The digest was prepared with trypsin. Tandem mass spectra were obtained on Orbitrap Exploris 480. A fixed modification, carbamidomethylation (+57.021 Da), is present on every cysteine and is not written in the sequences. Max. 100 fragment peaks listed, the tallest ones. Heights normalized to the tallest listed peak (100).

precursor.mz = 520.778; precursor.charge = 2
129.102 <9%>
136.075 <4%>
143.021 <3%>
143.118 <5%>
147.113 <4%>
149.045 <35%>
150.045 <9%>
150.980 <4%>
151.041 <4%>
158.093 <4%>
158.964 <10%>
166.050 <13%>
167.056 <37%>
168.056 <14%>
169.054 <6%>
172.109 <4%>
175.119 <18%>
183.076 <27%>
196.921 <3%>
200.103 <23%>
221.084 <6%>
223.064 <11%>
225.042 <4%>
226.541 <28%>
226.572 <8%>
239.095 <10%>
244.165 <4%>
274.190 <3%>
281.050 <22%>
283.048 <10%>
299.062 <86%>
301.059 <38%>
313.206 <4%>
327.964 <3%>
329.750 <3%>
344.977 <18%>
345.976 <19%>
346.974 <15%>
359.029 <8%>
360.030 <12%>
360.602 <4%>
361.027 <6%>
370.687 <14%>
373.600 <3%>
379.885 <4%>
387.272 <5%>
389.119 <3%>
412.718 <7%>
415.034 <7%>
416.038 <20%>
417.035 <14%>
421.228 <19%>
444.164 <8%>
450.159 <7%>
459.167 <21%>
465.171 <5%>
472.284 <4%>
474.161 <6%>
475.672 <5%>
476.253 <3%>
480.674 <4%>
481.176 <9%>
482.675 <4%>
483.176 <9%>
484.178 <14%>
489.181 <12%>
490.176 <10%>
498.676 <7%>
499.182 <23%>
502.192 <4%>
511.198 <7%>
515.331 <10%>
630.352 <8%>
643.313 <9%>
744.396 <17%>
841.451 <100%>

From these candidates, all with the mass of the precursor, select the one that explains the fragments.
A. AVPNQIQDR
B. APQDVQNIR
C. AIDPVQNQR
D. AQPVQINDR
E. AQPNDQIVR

The answer is E, AQPNDQIVR.

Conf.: 0.99
Matched peaks: 158.093 [y1-NH3]; 172.109 [a2]; 175.119 [y1]; 183.076 [b2-NH3]; 200.103 [b2]; 274.190 [y2]; 387.272 [y3]; 412.718 [y7-NH3 2+]; 421.228 [y7 2+]; 476.253 [y8-H2O 2+]; 515.331 [y4]; 630.352 [y5]; 744.396 [y6]; 841.451 [y7]